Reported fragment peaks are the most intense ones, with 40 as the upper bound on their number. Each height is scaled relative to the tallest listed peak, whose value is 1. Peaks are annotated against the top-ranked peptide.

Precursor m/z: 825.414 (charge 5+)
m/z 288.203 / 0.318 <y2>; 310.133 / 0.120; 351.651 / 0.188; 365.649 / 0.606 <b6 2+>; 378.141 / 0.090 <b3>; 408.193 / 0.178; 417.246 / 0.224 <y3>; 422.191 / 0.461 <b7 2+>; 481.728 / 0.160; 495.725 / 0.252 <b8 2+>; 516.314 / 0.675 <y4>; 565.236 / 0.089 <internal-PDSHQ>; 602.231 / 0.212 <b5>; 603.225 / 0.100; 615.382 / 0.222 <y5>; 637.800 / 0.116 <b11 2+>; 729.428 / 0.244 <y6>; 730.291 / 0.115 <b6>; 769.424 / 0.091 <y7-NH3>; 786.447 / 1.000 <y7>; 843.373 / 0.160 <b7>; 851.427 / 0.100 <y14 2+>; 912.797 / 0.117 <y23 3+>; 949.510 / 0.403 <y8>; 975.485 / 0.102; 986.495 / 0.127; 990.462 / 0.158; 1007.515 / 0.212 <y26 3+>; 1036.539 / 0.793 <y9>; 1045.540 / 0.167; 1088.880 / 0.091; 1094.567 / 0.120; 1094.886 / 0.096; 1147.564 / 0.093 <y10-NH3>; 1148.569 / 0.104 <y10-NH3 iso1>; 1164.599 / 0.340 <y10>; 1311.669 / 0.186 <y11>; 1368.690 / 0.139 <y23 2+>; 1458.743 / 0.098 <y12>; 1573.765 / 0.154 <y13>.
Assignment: [Formyl]-HPDSHQLFIGNLPHEVDKSELKDFFQSYGNVVELR
Probability correct: 85%
Modified residues: formylation on the N-terminus
Formula: C186H276N50O57
Matched intensity: 83%
Cleavages seen: 21 of 34
Species: Homo sapiens
Stretches of unproven order: H1-D3, S4-H5, G10-N11, P13-L21, L34-R35

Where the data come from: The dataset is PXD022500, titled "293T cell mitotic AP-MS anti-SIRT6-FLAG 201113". The sample analysed here came from Homo sapiens. The peptides result from digestion with trypsin. These are HCD spectra acquired on Q Exactive HF.